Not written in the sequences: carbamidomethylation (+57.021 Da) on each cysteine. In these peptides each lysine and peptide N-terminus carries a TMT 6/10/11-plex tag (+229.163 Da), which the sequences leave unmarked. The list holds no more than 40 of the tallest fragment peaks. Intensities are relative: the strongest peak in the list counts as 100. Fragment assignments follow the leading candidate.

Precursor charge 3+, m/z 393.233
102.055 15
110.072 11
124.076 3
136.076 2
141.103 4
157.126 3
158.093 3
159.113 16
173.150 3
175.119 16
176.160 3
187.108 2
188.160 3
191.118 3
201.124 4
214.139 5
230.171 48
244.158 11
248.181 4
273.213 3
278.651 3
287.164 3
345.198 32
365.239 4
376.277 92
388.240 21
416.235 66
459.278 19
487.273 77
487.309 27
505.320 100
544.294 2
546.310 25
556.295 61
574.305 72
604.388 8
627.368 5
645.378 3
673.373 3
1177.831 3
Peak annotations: 102.055: imm E | 159.113: SV-CO internal | 187.108: SV internal | 230.171: tag ion | 244.158: y(2)-H2O++ | 345.198: b(1)+ | 376.277: y(1)+ | 388.240: a(2)+ | 416.235: b(2)+ | 459.278: a(3)+ | 487.273: b(3)+ | 487.309: y(2)-H2O+ | 505.320: y(2)+ | 546.310: a(4)+ | 556.295: b(4)-H2O+ | 574.305: b(4)+ | 604.388: y(3)+ | 645.378: a(5)+ | 673.373: b(5)+
Rank 1: DAASVEK (confidence 0.98)
Formula: C45[13C]8H90N10[15N]2O17 | Calculated mass: 1176.6756 Da | Share of listed intensity explained: 89% | Residues the ladder does not order: none

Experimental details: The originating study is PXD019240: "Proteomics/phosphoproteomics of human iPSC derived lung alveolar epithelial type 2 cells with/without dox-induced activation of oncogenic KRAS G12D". Organism: Homo sapiens. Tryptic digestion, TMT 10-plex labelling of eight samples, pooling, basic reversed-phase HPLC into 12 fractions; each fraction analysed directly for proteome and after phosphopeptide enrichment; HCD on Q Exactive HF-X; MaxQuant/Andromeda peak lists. Sample details: strain: iPSC line with NKX2-1 GFP and SFTPC tdTomato reporters; material: iPSC-derived alveolar epithelial type 2 cells; genotype: doxycycline-inducible KRAS G12D in AAVS1; extract: whole proteome; tmt mix: doxycycline vs vehicle. Digestion protease: trypsin. Which instrument? Q Exactive HF-X. Peaks come from MaxQuant's processed lists, in which most multiply charged fragments are given as 1+.